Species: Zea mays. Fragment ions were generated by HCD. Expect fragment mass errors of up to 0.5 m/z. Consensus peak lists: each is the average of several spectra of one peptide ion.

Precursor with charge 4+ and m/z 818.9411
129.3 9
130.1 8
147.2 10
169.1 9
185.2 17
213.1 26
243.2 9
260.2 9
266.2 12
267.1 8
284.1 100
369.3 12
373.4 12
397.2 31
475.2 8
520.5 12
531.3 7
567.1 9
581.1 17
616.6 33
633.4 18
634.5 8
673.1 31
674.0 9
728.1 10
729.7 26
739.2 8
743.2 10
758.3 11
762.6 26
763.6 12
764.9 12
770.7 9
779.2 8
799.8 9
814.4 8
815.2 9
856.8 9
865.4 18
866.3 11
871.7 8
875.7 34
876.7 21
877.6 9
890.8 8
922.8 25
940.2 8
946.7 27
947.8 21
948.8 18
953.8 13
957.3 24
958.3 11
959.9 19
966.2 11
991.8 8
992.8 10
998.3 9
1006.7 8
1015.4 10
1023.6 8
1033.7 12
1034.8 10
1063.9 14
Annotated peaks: y1 147.2, y2 260.2, y3 373.4, y4 520.5, y5 633.4, y6 762.6, y7 875.7, y8 946.7, y9 1033.7, y26(3+) 959.9, b2 213.1, b3 284.1, b4 397.2, b9(2+) 475.2, b14(2+) 779.2, b20(2+) 1063.9, y5-17 616.6, b3-18 266.2, a2 185.2, a4 369.3, b10 or b19(2+) 1006.7, y5 iso1 634.5, y6 iso1 763.6, y7 iso1 876.7, y9 iso1 1034.8
Sequences that fit:
#1 DPALPADLRGEHFHALLGTNNSALELFLIK (confidence 99%)
Modifications: none
Formula: C149H234N40O43
Theoretical neutral mass: 3271.7353 Da
Explained intensity: 52%
Backbone bonds with an ion: 15 of 29
Residues the ladder does not order: D1-P2, P5-R9, G10-H14, A15-N20